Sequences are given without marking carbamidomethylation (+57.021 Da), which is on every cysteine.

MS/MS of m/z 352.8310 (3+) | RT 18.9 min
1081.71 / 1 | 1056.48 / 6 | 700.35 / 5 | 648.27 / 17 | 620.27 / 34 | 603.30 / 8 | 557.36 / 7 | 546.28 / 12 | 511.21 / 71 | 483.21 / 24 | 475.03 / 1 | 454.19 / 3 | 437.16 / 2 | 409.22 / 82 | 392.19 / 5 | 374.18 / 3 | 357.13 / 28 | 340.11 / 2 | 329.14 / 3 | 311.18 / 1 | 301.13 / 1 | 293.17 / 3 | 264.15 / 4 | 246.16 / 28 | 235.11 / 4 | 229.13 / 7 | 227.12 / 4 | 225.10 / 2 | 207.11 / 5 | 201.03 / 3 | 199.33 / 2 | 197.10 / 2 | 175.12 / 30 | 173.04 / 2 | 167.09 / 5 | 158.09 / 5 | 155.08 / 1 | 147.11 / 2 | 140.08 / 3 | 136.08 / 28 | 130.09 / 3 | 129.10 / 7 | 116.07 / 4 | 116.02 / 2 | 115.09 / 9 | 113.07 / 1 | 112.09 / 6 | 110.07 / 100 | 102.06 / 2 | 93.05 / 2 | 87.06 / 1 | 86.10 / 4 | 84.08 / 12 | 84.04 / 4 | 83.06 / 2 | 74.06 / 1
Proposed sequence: TAICSDFSR
Assignment confidence: more likely than not
Competing matches: none in contention
Labelled peaks: 175.12 y1, 409.22 y3, 648.27 b6, 158.09 y1-NH3, 392.19 y3-NH3, 155.08 b2-H2O, 74.06 a1, 620.27 a6, 1056.48 precursor, 86.10 immonium L/I, 112.09 immonium R-NH3

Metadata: Material from Schistosoma mansoni was analysed. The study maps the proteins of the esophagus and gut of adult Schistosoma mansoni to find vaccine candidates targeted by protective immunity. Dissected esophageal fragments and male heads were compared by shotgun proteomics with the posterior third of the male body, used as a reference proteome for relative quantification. The sample: material: esophageal fragment; time: adult, 45 days after mouse infection. Proteins were cut into peptides with trypsin.